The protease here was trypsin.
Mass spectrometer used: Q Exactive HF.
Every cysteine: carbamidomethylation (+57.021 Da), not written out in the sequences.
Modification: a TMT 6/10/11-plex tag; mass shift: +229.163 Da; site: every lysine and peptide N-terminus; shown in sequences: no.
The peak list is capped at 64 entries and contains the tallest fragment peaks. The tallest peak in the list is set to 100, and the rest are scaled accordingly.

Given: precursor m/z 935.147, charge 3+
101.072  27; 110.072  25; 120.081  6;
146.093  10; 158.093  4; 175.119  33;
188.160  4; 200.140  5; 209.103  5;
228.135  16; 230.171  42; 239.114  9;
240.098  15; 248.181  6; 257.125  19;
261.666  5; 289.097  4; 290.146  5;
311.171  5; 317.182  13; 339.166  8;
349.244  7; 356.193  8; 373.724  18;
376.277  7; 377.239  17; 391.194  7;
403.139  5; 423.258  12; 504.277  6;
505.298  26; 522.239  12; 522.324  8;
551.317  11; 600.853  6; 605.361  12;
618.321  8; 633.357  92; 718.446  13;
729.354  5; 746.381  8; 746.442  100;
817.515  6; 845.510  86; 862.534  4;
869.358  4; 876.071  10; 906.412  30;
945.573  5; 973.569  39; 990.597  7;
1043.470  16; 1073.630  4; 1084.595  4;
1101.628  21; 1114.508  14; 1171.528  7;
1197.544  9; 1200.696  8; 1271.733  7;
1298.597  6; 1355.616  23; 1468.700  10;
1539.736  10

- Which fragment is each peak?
  - 175.119: y1+
- 290.146: y2+
- 391.194: y3+
- 504.277: y4+
- 618.321: y5+
- 746.381: y6+
- 906.412: y7+
- 1043.470: y8+
- 522.239: y8++
- 1114.508: y9+
- 377.239: b1+
- 505.298: b2+
- 633.357: b3+
- 746.442: b4+
- 845.510: b5+
- 973.569: b6+
- 1101.628: b7+
- 1200.696: b8+
- 1271.733: b9+
- 158.093: y1-NH3+
- 729.354: y6-NH3+
- 1197.544: y10-CH4SO+
- 1298.597: y11-CH4SO+
- 1355.616: y12-CH4SO+
- 1468.700: y13-CH4SO+
- 1539.736: y14-CH4SO+
- 1084.595: b7-NH3+
- 349.244: a1+
- 605.361: a3+
- 718.446: a4+
- 817.515: a5+
- 945.573: a6+
- 1073.630: a7+
- 200.140: int(VQ-CO)
- 209.103: int(AH)
- 228.135: int(VQ)
- 257.125: int(QQ)
- 289.097: int(CQ)
- 356.193: int(VQQ)
- 403.139: int(CQN)
- 101.072: immonium Q
- 110.072: immonium H
- 120.081: immonium F
- 230.171: tag ion

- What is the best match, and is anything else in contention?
  FQQLVQQVALGTM(ox)AHCQNLTDR
Confidence: very high
Competing matches: none close

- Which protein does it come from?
  Elongation factor Ts, mitochondrial (Tsfm, Q9CZR8), residues 133 to 154.

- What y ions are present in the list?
  y1, y2, y3, y4, y5, y6, y7, y8 and y9.

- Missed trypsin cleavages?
  No missed cleavages.

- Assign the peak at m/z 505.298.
  The signal at m/z 505.298 is annotated b2+: the first 2 residues (FQ), charge 1+.